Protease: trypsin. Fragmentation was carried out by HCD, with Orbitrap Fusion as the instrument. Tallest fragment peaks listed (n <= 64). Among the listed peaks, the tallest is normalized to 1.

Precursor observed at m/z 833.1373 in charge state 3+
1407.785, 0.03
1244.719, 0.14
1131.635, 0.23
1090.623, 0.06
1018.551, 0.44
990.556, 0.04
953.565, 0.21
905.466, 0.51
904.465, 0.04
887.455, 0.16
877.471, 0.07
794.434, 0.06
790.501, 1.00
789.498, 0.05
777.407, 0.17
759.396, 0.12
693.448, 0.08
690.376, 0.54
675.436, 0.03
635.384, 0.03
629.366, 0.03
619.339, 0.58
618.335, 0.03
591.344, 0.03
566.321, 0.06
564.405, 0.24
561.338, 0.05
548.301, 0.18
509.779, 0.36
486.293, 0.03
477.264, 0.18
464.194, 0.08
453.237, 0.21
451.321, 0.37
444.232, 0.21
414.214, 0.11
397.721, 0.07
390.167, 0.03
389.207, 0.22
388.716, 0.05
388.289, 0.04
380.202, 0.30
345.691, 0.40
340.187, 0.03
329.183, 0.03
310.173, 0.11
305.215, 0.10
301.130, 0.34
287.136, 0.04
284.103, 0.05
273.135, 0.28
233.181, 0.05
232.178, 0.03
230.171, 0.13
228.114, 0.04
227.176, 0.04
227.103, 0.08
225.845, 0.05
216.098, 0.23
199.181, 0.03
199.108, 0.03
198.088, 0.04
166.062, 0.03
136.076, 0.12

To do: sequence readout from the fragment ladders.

Precursor m/z = 833.1373, charge = 3+, neutral mass = 2496.390 Da.

y ladder (C-terminus first), start = water + proton (19.018):
y1 451.321: +432.303 = K(+304.21)
y2 564.405: +113.084 = L/I
y3 693.448: +129.043 = E
y4 790.501: +97.053 = P
y5 953.565: +163.064 = Y
y6 1090.623: +137.058 = H
The last y ion falls 1406.77 short of MH+, which corresponds to a gap of unknown composition

Here is the b series, read from the N-terminus and starting from a proton (1.007):
b2 477.264: +476.257 = a gap that could be D + G, after taking off the terminal +304.21
b3 548.301: +71.037 = A
b4 619.339: +71.038 = A
b5 690.376: +71.037 = A
b6 777.407: +87.031 = S
b7 905.466: +128.059 = Q
b8 1018.551: +113.085 = L/I
b9 1131.635: +113.084 = L/I
b10 1244.719: +113.084 = L/I
b11 1407.785: +163.066 = Y

From these steps alone: (476.257 Da)AAASQLLLYHYPELK[+304.2071]. I and L are not distinguished.

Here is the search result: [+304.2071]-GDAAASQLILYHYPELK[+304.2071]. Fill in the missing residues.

476.257: [+304.2071]-GD, 476.256 by calculation
Whole peptide: calculated 2496.387 Da, measured 2496.390.

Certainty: 0.99
Ions assigned:
136.076 → Imm-Y
198.088 → internal-SQ-H2O
199.108 → internal-PE-CO
199.181 → internal-LI-CO
216.098 → internal-SQ
227.103 → internal-PE
227.176 → internal-LI
273.135 → internal-YH-CO
287.136 → internal-ASQ
301.130 → internal-YH
305.215 → whole tag
329.183 → internal-SQL
340.187 → internal-PEL
390.167 → internal-YPE
414.214 → internal-LYH
451.321 → y1
464.194 → internal-YHY
477.264 → b2
548.301 → b3
564.405 → y2
591.344 → a4
619.339 → b4
675.436 → y3-H2O
690.376 → b5
693.448 → y3
759.396 → b6-H2O
777.407 → b6
790.501 → y4
877.471 → a7
887.455 → b7-H2O
905.466 → b7
953.565 → y5
990.556 → a8
1018.551 → b8
1090.623 → y6
1131.635 → b9
1244.719 → b10
1407.785 → b11